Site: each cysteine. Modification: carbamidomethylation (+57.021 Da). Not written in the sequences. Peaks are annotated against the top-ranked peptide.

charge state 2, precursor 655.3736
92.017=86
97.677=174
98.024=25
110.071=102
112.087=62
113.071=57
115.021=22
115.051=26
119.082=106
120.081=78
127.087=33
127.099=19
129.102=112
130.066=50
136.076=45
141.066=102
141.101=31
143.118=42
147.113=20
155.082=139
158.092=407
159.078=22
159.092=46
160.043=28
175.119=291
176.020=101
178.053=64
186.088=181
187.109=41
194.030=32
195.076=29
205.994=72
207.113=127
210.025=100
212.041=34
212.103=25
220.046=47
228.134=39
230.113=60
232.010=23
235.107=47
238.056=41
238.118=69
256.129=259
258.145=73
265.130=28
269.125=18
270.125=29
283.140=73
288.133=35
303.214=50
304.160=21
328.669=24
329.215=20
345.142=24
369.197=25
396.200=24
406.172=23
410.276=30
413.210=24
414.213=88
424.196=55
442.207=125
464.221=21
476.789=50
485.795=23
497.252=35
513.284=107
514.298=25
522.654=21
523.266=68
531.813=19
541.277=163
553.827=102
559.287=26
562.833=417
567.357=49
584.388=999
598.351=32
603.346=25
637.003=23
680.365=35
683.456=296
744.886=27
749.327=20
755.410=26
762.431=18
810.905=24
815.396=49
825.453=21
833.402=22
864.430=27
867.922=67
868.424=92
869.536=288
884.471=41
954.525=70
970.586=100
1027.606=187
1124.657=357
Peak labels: 175.119 is y1 +R | 303.214 is y2 +K | 584.388 is y5 +PAL | 683.456 is y6 +V | 869.536 is y7 +W | 970.586 is y8 +T | 485.795 is y8²⁺ | 1027.606 is y9 +G | 1124.657 is y10 +P | 562.833 is y10²⁺ | 598.351 is y11²⁺ +A | 186.088 is b2 +NA | 283.140 is b3 +P | 567.357 is y5-NH3 | 476.789 is y8-H2O²⁺ | 553.827 is y10-H2O²⁺ | 265.130 is b3-H2O | 158.092 is a2 | 127.087 is int PG-CO | 141.066 is int GT-H2O | 155.082 is int PG | 159.078 is int GT | 238.118 is int PGT-H2O | 256.129 is int PGT | 270.125 is int TW-H2O | 288.133 is int TW | 410.276 is int PALK | 442.207 is int PGTW | 541.277 is int PGTWV | 112.087 is Imm-R-NH3 | 159.092 is Imm-W
Top candidate: NAPGTWVPALKR
P(correct): 99%
PTMs: none
Formula: C60H96N18O15
Calculated monoisotopic mass: 1308.7303 Da
Mass error: +1.8 ppm
Intensity explained: 61%
Cleavages seen: 9 of 11
Protein match: Uncharacterized protein (LtaPh_3652000, A0A640L1E4)
Residues: 150-161
Taxon: Leishmania tarentolae
Precursor neutral mass: 1308.733 Da
Order not fixed by the main ion series: P8-L10

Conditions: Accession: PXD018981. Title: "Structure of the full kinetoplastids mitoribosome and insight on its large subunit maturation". Organisms in this study: Leishmania tarentolae and Trypanosoma cruzi cruzi. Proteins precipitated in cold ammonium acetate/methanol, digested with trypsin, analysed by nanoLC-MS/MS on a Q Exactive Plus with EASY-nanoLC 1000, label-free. Protein cleavage by trypsin. Fragmentation was carried out by HCD.